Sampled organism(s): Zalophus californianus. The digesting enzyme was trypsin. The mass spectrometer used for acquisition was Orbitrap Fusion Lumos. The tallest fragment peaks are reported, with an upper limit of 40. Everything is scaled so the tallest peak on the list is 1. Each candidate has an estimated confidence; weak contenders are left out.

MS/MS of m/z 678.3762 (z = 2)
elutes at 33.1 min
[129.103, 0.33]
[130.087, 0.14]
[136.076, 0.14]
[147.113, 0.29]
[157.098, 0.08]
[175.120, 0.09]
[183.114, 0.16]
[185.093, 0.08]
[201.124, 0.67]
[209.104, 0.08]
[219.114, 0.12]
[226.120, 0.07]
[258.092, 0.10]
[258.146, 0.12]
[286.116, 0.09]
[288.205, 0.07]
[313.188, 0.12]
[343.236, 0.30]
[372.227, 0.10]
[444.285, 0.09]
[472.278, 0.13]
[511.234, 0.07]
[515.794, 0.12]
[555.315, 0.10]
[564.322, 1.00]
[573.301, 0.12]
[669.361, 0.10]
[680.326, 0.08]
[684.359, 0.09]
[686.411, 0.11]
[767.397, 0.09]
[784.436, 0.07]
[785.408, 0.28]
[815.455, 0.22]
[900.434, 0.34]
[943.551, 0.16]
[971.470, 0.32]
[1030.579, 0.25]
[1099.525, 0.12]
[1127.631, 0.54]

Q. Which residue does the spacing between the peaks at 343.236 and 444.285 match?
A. The distance between the peaks is 101.049, which fits the residue mass of threonine (T), 101.048.

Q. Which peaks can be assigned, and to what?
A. 129.103 (y1-H2O); 130.087 (y1-NH3); 147.113 (y1); 157.098 (internal PS-CO); 185.093 (internal PS); 201.124 (a2); 258.146 (internal KE); 313.188 (internal PSK); 343.236 (y3); 444.285 (y4); 472.278 (y8++); 515.794 (y9++); 555.315 (y10-H2O++); 564.322 (y10++); 684.359 (internal PSKEEL); 686.411 (y6); 815.455 (y7); 943.551 (y8); 1030.579 (y9); 1127.631 (y10)

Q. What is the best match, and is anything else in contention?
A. EVPSKEELTPVK
Match confidence: 0.99

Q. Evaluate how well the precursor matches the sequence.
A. Theoretical m/z 678.3745; mass error +2.5 ppm.

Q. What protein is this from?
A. Microtubule-associated protein 1B isoform X1 (MAP1B, A0A6J2E0P3), residues 606 to 617.

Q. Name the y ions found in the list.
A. y1, y3, y4, y6, y7, y8, y9 and y10.